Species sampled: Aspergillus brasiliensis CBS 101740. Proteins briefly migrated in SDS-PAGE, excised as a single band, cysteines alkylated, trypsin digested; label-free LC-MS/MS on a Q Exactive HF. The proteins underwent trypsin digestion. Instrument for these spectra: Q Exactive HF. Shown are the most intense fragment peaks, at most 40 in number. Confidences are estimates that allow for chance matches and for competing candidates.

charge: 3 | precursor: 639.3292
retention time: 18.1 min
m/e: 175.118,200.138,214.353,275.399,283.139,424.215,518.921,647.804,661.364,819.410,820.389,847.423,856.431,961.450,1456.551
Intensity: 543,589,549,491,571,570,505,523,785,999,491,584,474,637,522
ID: LGLGKEEEVNGEAAKESR
Assignment confidence: tentative, 60%
Identified fragments: 661.364 -> y6; 200.138 -> int AK; 847.423 -> y8; 424.215 -> y8(2+); 175.118 -> y1; 856.431 -> b8